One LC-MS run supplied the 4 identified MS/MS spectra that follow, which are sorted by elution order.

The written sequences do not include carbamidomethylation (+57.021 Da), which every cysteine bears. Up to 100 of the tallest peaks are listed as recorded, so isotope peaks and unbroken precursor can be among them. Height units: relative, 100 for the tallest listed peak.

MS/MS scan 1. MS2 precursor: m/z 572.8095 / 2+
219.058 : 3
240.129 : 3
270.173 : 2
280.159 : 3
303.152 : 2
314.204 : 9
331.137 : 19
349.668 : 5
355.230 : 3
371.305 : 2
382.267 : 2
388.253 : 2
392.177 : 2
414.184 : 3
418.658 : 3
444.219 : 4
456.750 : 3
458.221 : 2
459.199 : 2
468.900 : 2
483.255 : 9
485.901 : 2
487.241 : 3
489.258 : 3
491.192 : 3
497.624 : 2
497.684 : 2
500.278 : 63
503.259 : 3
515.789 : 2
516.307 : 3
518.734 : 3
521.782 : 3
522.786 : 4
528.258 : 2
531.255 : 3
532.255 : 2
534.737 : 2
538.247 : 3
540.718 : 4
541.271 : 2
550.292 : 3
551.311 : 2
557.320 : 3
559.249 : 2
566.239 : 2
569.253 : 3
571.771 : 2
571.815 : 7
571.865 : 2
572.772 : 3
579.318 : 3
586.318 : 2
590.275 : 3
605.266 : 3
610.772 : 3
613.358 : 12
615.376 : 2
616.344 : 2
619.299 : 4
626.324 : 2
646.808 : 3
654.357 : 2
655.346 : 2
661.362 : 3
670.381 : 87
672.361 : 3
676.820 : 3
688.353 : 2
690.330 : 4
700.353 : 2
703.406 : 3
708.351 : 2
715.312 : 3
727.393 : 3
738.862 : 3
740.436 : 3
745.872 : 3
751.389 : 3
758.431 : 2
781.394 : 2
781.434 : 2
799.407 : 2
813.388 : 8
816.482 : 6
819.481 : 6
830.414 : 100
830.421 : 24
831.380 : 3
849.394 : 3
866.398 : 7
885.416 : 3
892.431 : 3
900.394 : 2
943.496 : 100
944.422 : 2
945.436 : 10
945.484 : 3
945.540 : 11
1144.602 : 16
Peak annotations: 314.204 = b3, 483.255 = y4-NH3, 500.278 = y4, 503.259 = a5, 521.782 = y9^2, 531.255 = b5, 532.255 = b5+i, 613.358 = y5, 626.324 = b6-H2O, 670.381 = y6, 813.388 = y7-NH3, 830.421 = y7, 943.496 = y8
Proposed peptides:
* TVICGLPVER selected as M+1 | very strong
Intensity explained: 45%
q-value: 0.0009
Measured neutral mass: 1143.604 Da (M+1 peak)

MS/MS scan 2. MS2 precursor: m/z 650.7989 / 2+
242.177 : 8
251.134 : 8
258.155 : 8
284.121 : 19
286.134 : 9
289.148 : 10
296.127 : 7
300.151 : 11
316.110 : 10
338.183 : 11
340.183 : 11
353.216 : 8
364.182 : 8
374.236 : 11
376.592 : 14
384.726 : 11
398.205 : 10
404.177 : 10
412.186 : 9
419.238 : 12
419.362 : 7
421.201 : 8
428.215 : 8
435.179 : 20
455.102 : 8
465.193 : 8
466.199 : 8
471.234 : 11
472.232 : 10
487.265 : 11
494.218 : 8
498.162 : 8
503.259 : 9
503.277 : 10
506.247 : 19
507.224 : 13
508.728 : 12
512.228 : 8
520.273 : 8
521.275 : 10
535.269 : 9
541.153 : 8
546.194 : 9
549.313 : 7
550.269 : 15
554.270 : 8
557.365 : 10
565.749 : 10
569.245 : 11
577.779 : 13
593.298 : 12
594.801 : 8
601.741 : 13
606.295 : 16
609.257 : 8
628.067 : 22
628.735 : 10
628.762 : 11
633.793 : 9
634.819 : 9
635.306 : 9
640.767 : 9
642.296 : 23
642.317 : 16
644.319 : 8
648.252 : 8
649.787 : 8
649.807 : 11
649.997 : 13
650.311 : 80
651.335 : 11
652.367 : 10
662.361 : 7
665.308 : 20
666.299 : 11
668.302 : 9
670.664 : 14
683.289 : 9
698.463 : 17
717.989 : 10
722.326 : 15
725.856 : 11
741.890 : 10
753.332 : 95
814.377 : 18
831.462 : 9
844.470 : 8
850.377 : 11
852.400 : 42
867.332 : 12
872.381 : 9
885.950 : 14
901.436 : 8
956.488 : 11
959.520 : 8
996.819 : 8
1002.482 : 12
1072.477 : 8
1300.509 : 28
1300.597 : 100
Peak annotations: 419.238 = y3, 565.749 = y9^2, 635.306 = b6, 666.299 = y5, 753.332 = y6, 852.400 = y7, 1300.597 = parent
Proposed peptides:
* GLDYVSCSPFR | very strong
Intensity explained: 20%
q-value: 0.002
Measured neutral mass: 1299.583 Da

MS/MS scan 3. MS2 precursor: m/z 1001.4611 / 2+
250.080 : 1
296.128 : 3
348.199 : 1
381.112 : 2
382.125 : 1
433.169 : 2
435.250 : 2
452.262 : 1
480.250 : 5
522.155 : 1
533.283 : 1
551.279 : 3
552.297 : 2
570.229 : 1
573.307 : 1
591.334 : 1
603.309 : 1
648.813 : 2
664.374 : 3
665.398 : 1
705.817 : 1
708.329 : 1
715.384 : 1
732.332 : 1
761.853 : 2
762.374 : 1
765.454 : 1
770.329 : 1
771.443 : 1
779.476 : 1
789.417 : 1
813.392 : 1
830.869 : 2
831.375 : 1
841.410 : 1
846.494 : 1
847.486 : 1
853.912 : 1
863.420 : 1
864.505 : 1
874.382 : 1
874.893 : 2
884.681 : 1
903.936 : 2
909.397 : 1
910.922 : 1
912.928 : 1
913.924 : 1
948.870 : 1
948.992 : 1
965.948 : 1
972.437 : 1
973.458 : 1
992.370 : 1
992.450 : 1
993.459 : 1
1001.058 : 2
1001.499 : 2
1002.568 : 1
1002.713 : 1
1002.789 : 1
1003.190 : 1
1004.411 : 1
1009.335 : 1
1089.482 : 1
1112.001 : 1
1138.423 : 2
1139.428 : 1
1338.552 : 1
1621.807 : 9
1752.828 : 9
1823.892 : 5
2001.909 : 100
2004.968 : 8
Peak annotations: 250.080 = y2, 452.262 = a5, 480.250 = b5, 533.283 = b6-H2O, 664.374 = b7, 761.853 = b15^2, 846.494 = b9-H2O, 864.505 = b9, 909.397 = y17^2, 965.948 = y18^2, 992.450 = parent-H2O^2, 1138.423 = y10, 1139.428 = y10+i, 1338.552 = y12, 1621.807 = b16, 1752.828 = b17, 1823.892 = b18, 2001.909 = parent
Proposed peptides:
* ALASHALSIFGDHSDVMAC | strong
Intensity explained: 67%
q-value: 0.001
Measured neutral mass: 2000.908 Da

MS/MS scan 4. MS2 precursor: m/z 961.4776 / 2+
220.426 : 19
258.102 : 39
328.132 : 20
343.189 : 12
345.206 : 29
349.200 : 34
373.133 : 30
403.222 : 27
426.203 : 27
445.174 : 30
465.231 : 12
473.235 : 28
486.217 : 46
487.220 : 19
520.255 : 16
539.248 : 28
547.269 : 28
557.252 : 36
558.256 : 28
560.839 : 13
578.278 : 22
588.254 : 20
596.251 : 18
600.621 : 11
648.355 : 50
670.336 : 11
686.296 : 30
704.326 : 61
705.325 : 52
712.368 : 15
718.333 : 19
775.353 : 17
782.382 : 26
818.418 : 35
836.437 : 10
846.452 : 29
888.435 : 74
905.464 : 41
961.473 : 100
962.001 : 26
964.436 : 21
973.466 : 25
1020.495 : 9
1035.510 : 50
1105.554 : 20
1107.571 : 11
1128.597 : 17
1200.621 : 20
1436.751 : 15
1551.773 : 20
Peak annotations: 486.217 = b5, 487.220 = b5+i, 539.248 = b6-H2O, 557.252 = b6, 558.256 = b6+i, 648.355 = y6, 704.326 = b7, 705.325 = b7+i, 888.435 = b9, 905.464 = y8, 961.473 = parent^2, 1105.554 = y10, 1200.621 = y11-H2O, 1436.751 = y13, 1551.773 = y14
Proposed peptides:
* AADIDAFLAEAWALDTTK | strong
Intensity explained: 44%
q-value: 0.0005
Measured neutral mass: 1920.941 Da

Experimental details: Proteins were subjected to digestion with trypsin.